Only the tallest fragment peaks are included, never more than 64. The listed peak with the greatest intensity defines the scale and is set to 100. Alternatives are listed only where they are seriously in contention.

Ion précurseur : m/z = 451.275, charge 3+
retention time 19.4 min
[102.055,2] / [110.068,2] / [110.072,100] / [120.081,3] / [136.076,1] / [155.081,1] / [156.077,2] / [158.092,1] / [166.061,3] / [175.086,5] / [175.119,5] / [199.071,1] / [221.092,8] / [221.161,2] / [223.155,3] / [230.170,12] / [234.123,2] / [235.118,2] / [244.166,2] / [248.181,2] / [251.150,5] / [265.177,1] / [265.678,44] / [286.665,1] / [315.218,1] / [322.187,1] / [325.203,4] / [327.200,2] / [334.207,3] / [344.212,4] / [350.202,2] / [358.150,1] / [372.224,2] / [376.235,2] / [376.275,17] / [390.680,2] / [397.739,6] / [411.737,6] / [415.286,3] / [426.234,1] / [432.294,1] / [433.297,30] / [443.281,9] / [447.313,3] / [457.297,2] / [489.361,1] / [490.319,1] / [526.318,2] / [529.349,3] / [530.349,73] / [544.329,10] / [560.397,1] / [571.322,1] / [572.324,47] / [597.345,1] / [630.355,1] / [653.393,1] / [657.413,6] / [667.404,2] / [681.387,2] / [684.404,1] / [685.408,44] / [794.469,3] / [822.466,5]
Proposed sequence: (+229.16)-NVELHPGK(+229.16), 99%
Elemental formula: C55[13C]8H104N14[15N]2O16
Calculated monoisotopic mass: 1350.8025 Da
Intensity explained: 83%
Bond coverage: 7 of 7
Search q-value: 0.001
Source protein: Large ribosomal subunit protein uL2 (rplB, A0A6P1ZCN1)
Position in protein: 143-150
Protein's organism: Oceanidesulfovibrio marinus
Measured neutral mass: 1350.803 Da
Order taken from the database: none
What each peak is: imm(E) at 102.055, imm(H) at 110.072, int PG at 155.081, int LH-CO at 223.155, whole tag at 230.170, int HP at 235.118, int LH at 251.150, y3^2 at 265.678, y4^2 at 334.207, b1 at 344.212, y1 at 376.275, b5^2 at 411.737, a2 at 415.286, y2 at 433.297, b2 at 443.281, y3 at 530.349, a3 at 544.329, b3 at 572.324, a4 at 657.413, y4 at 667.404, b4 at 685.408, a5 at 794.469, b5 at 822.466

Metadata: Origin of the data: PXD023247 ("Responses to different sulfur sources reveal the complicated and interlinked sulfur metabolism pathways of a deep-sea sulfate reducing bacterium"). Sampled organism(s): Oceanidesulfovibrio marinus. Recorded for this sample: run type: fraction series; strain: CS1; material: cells. Digest: trypsin. Fragment spectra were generated by HCD and measured on Q Exactive Plus.